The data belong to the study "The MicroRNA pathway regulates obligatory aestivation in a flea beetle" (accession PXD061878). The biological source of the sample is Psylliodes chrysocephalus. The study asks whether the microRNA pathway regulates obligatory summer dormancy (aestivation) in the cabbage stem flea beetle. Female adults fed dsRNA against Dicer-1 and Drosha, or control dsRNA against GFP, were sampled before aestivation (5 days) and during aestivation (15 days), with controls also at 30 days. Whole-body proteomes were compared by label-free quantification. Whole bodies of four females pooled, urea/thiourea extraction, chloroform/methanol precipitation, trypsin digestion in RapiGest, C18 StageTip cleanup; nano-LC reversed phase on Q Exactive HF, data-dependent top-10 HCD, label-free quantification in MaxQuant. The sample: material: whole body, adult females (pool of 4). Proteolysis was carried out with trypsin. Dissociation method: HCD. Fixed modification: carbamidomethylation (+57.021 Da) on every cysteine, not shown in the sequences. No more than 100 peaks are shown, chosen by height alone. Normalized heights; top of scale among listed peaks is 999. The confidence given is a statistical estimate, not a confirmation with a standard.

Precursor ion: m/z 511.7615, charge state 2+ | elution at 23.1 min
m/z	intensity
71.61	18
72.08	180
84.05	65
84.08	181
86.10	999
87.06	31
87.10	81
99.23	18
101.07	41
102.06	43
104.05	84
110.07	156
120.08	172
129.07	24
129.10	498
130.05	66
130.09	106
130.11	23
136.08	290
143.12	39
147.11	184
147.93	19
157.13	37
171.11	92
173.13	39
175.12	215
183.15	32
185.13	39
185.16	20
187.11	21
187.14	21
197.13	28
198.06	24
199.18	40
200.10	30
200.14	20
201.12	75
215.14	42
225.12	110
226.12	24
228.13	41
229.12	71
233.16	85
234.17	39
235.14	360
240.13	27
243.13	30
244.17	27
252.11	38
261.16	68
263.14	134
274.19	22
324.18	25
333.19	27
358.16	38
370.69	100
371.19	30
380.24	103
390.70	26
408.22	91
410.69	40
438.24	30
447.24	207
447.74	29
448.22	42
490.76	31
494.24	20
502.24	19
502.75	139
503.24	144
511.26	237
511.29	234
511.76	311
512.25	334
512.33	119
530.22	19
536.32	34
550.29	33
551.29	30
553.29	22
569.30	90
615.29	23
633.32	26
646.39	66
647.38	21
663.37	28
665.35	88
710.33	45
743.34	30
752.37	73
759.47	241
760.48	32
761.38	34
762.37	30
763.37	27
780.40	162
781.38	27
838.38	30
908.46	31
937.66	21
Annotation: 86.10 imm. L/I | 129.10 y1-H2O | 511.76 p(2+) | 447.24 y7(2+) | 147.11 y1 | 84.08 imm. K-NH3 | 120.08 imm. F | 780.40 y6 | 503.24 p-NH3(2+) | 502.75 p-H2O(2+) | 225.12 b2-H2O | 130.09 y1-NH3 | 408.22 y3 | 665.35 y5 | 87.10 imm. L/I isotope | 261.16 y2 | 130.05 b1 | 84.05 imm. E-H2O | 102.06 a1 | 215.14 a2 | 358.16 b3 | 536.32 y4 | 87.06 imm. N | 762.37 b6 | 243.13 b2 | 438.24 y7-H2O(2+) | 447.74 y7(2+) isotope | 763.37 b6 isotope | 333.19 y5(2+) | 390.70 y6(2+) | 324.18 y5-H2O(2+) | 130.11 y1-H2O isotope | 615.29 b5
Candidates, best first:
1. (ac)-SLDEKFNK: very high, 99%
Modified residues: acetylation on the N-terminus; Elemental formula: C45H71N11O16; Monoisotopic mass: 1021.5080 Da; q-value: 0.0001; Protein's organism: Psylliodes chrysocephalus